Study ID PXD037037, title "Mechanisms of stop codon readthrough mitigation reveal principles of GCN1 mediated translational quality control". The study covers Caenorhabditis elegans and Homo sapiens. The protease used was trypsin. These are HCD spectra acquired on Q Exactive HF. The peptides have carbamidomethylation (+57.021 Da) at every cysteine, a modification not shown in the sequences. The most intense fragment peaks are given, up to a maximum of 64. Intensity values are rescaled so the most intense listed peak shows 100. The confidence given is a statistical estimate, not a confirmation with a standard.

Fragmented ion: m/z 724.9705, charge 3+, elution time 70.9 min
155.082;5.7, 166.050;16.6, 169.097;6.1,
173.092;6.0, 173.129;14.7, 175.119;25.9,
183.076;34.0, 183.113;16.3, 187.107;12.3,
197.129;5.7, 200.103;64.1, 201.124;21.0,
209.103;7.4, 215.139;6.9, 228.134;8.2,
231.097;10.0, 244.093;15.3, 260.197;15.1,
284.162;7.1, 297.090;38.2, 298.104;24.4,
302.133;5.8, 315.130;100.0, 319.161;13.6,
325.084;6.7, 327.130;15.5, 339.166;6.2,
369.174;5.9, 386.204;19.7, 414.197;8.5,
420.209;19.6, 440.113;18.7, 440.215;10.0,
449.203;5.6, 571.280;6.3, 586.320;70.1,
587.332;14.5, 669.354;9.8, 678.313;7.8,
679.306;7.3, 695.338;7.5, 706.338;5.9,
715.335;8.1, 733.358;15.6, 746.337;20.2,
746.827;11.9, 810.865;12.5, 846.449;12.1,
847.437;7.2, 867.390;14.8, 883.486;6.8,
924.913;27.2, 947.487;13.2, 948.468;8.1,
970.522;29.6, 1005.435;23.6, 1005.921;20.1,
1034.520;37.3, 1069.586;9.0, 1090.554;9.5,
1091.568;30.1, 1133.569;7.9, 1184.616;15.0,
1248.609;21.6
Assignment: no confident match
Observed mass: 2171.890 Da